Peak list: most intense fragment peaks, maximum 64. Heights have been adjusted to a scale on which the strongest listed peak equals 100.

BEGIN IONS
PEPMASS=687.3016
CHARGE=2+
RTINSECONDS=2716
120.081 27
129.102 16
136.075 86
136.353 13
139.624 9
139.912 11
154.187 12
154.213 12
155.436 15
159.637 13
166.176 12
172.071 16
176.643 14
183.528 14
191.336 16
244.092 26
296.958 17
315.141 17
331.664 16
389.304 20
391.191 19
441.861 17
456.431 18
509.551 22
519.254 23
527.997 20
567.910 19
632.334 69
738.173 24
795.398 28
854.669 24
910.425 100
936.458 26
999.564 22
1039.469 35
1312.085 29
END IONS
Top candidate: GNYEDYLQSER 99%
Precursor mass error: -0.6 ppm
Intensity explained: 43%
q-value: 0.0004
From protein: Probable ATP-binding protein YbiT (THSYN_07725, A0A2K8U726)
Measured neutral mass: 1372.589 Da
Explained peaks: {"910.425": "y7", "136.075": "Imm-Y", "632.334": "y5", "1039.469": "y8", "795.398": "y6", "519.254": "y4", "391.191": "y3", "172.071": "b2"}

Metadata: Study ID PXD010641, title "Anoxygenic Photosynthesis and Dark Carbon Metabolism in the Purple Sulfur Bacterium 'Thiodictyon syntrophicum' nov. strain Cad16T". Taxon: Candidatus Thiodictyon syntrophicum str. Cad16. Cell pellets lysed in sodium deoxycholate, sonicated, digested with iST kit; nanoLC C18 column, Q Exactive DDA, label-free quantification with MaxQuant. Sample details: strain: Cad16T; genome: GCA_002813775.1; material: cells from in situ dialysis bag culture; medium: autotrophic Pfennig's medium II; setting: Lake Cadagno chemocline, in situ. The peptides result from digestion with trypsin. Spectra from Q Exactive, fragmentation method HCD.